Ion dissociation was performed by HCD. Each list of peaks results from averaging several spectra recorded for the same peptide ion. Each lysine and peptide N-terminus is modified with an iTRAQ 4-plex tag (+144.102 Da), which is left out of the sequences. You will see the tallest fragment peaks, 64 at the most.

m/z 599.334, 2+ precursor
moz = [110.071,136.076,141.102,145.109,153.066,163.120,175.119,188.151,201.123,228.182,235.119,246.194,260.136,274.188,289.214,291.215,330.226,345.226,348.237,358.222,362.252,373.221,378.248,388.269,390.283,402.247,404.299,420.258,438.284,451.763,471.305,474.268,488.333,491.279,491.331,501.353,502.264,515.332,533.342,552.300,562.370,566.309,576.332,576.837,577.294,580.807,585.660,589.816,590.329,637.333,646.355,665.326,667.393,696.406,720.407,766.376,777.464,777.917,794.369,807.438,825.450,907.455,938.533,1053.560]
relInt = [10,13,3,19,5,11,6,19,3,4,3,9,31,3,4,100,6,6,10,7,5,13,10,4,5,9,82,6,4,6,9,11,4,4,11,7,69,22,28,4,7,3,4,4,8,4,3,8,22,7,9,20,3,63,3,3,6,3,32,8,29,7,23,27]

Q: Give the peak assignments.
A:
291.215,y1
404.299,y2
502.264,b3
696.406,y4
794.369,b5
260.136,b1
825.450,y5
533.342,y3
938.533,y6
590.329,precursor-H2O++
515.332,y3-H2O
665.326,b4
145.109,tag ion
373.221,b2
136.076,immonium Y
474.268,a3
807.438,y5-H2O
637.333,a4
907.455,b6
345.226,a2
766.376,a5
274.188,y1-NH3

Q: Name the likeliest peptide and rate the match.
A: DIEYEIK, probability 99%